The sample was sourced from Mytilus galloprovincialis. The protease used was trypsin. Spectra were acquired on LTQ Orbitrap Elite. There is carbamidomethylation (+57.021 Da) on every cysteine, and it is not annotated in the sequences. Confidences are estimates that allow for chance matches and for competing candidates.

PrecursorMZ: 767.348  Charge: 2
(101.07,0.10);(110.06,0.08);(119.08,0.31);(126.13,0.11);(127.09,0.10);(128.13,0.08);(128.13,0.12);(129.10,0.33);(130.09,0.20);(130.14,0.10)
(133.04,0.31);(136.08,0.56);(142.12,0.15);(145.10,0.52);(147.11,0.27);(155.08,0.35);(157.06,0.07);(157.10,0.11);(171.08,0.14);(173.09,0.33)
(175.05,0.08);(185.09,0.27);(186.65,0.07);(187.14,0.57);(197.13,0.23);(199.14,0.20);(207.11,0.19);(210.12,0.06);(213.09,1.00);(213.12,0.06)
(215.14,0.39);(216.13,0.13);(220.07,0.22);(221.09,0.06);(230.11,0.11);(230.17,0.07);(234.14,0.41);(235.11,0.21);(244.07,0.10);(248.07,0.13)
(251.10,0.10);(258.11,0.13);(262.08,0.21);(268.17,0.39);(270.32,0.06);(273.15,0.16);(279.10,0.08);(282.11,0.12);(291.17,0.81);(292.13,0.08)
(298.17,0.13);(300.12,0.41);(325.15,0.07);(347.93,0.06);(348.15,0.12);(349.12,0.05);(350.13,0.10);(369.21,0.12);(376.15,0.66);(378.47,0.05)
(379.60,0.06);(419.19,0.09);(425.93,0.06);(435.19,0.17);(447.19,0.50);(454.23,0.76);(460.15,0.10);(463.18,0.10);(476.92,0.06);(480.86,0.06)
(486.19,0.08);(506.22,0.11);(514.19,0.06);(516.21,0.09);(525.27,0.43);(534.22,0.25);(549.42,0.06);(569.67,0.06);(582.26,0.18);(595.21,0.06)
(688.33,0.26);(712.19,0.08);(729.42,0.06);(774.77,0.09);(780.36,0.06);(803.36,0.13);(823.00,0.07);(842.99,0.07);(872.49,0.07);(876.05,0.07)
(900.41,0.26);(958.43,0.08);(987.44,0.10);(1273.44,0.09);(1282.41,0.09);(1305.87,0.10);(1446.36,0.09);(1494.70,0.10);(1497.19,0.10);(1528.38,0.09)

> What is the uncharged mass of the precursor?
The expression (m/z − 1.00728) × 2 evaluates to 1532.681 Da.

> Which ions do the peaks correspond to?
[(147.11, "y1 +K"), (234.14, "y2 +S"), (291.17, "y3 +G"), (454.23, "y4 +Y"), (525.27, "y5 +A"), (688.33, "y6 +Y"), (803.36, "y7 +D"), (900.41, "y8 +P"), (987.44, "y9 +S"), (173.09, "b2 +AT"), (129.10, "y1-H2O"), (130.09, "y1-NH3"), (216.13, "y2-H2O"), (273.15, "y3-H2O"), (155.08, "b2-H2O"), (268.17, "b3-H2O"), (369.21, "b4-H2O"), (145.10, "a2"), (282.11, "int. SPD-H2O"), (292.13, "int. AYG"), (300.12, "int. SPD"), (349.12, "int. TCS"), (350.13, "int. DYA"), (376.15, "int. PDY"), (447.19, "int. PDYA"), (460.15, "int. CSPD"), (463.18, "int. SPDY"), (133.04, "Imm-C(cam)"), (136.08, "Imm-Y")]

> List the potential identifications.
ATLTCSPDYAYGSK (prob. 99%)

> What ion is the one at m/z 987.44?
The ion y9 gives the peak at m/z 987.44; it corresponds to the last 9 residues (SPDYAYGSK), charge 1+.

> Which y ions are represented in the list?
y1, y2, y3, y4, y5, y6, y7, y8 and y9.

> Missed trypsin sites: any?
No, none.

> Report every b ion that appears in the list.
b2.